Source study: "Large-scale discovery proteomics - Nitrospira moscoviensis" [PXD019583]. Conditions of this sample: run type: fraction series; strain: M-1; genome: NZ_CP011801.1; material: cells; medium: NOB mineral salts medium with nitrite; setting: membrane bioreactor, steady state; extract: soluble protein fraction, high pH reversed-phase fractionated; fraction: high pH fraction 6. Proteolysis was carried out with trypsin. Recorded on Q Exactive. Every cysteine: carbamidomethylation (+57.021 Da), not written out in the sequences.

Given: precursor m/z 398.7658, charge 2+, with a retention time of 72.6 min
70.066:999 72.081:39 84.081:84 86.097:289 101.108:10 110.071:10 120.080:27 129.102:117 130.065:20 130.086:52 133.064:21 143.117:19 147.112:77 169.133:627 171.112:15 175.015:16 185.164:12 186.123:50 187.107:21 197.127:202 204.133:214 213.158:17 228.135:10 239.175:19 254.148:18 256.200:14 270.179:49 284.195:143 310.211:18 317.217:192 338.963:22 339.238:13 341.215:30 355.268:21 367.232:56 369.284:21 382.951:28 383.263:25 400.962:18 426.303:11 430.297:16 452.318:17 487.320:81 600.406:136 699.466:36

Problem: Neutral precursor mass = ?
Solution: M = (m/z − 1.00728) × 2 = 795.517 Da.

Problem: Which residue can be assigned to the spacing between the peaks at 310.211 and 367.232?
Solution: Difference 57.021, in line with glycine (G) (residue mass 57.021).

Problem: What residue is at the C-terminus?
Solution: Lysine [K].

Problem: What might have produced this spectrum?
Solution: PVLGILGK (0.99)

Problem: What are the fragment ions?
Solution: P immonium = 70.066, a2 = 169.133, L/I immonium = 86.097, y2 = 204.133, b2 = 197.127, y3 = 317.217, int(LGI) = 284.195, y6 = 600.406, y1-H2O = 129.102, K-NH3 immonium = 84.081, y5 = 487.320, y1 = 147.112, b4 = 367.232, y1-NH3 = 130.086, y2-H2O = 186.123, int(VLG) = 270.179, V immonium = 72.081, y7 = 699.466, int(GILG) = 341.215, int(VLGI) = 383.263, y2-NH3 = 187.107, int(LG-CO) = 143.117, b3 = 310.211, int(VL) = 213.158, y4 = 430.297, int(LG) = 171.112, a4 = 339.238, int(VL-CO) = 185.164, K immonium = 101.108

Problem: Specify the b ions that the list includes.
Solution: b2, b3 and b4.

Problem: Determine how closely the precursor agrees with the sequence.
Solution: Theory gives m/z 398.7682; the error is then -6.0 ppm.